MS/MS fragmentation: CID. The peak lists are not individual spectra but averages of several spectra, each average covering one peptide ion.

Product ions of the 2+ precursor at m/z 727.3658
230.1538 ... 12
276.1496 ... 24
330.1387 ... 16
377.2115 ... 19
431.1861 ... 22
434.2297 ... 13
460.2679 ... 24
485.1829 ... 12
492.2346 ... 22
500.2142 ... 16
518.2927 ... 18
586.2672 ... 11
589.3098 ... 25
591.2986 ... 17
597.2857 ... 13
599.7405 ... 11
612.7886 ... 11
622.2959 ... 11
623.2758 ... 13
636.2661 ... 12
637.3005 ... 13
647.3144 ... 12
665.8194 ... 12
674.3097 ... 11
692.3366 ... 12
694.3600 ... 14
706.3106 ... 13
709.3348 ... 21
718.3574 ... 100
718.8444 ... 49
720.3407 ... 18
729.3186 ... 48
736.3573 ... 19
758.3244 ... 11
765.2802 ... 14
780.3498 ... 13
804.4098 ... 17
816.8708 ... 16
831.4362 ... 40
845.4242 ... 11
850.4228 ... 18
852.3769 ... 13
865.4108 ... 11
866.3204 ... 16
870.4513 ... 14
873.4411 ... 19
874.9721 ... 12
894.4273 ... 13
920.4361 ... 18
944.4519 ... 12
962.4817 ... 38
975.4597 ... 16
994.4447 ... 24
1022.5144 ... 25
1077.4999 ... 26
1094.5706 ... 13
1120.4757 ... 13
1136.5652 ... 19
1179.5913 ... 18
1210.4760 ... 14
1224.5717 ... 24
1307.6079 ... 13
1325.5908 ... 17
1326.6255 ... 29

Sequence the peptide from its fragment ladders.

Precursor record: m/z 727.3658 | charge 2+ | neutral mass 1452.717 Da.

The y-ion series, read from the C-terminus, with a start of 19.018 (water plus a proton):
y2 276.1496: +257.1318 = a gap that could be A + W, or E + K, or R + T
y4 460.2679: +184.1183 = a gap that could be A + L/I
y5 589.3098: +129.0419 = E
y6 718.3574: +129.0476 = E
y7 831.4362: +113.0788 = L/I
y8 962.4817: +131.0455 = M
y9 1077.4999: +115.0182 = D
y10 1224.5717: +147.0718 = F
Final y -> MH+: 229.15 = a gap that could be K + T

b ions in order from the N-terminus, measured from a proton (1.007):
b2 230.1538: +229.1465 = a gap that could be K + T
b3 377.2115: +147.0577 = F
b4 492.2346: +115.0231 = D
b5 623.2758: +131.0412 = M
b6 736.3573: +113.0815 = L/I
b7 865.4108: +129.0535 = E
b8 994.4447: +129.0339 = E
b ion 1307.6079: +313.1632 = residues not identified by this step
What remains between the final b ion and the whole peptide (MH+, less water)? 128.11 = K

b 1307.6079 plus y 276.1496 differs from the neutral mass plus two protons by 129.03 = E

From these steps alone: [229.1465]FDMLEE[184.1183]EK. L stands for leucine or isoleucine, which have the same mass.

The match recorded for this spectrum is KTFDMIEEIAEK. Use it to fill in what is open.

KT weighs 229.143, for the gap of 229.1465.
IA weighs 184.121, for the gap of 184.1183.
Total: 1452.717 Da calculated, 1452.717 Da from the precursor.

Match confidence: very strong, 99%
Assigned peaks:
| m/z | ion |
|---|---|
| 276.1496 | y2+ |
| 460.2679 | y4+ |
| 589.3098 | y5+ |
| 718.3574 | y6+ |
| 831.4362 | y7+ |
| 962.4817 | y8+ |
| 1077.4999 | y9+ |
| 1224.5717 | y10+ |
| 612.7886 | y10++ |
| 1325.5908 | y11+ |
| 230.1538 | b2+ |
| 377.2115 | b3+ |
| 492.2346 | b4+ |
| 623.2758 | b5+ |
| 736.3573 | b6+ |
| 865.4108 | b7+ |
| 994.4447 | b8+ |
| 1307.6079 | b11+ |
| 944.4519 | y8-H2O+ |
| 718.8444 | parent-NH3++ |